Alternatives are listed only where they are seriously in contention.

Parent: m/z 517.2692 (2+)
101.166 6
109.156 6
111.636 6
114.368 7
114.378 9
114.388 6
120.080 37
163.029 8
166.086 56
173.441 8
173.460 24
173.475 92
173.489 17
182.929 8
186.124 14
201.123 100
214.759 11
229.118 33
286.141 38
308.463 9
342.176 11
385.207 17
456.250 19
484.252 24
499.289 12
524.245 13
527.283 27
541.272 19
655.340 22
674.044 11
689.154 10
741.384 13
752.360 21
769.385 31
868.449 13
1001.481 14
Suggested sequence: DIGVAAQNVF 0.99
Elemental formula: C46H72N12O15; Monoisotopic mass: 1032.5240 Da; Precursor error: -0.2 ppm; Bonds covered: 8 of 9; Protein match: Triosephosphate isomerase (tpi1, B6K664); Species: Schizosaccharomyces japonicus; Measured neutral mass: 1032.524 Da; Order not shown by the fragments: D1-I2
Peak labels:
- imm. F, 120.08
- y1, 166.09
- a2, 201.12
- b2, 229.12
- b3, 286.14
- QNV internal, 342.18
- b4, 385.21
- b5, 456.25
- a6, 499.29
- b6, 527.28
- b7, 655.34
- a8, 741.38
- b8-NH3, 752.36
- b8, 769.39
- b9, 868.45

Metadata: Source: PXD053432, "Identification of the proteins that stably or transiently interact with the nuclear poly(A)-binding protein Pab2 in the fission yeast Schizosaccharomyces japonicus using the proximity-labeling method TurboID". This one is from Schizosaccharomyces japonicus. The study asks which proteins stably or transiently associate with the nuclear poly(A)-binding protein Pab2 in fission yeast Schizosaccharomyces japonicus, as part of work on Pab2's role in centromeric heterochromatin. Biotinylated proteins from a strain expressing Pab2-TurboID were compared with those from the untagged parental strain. Proteins were proteolysed with trypsin. Acquisition details: instrument Orbitrap Fusion, fragmentation HCD.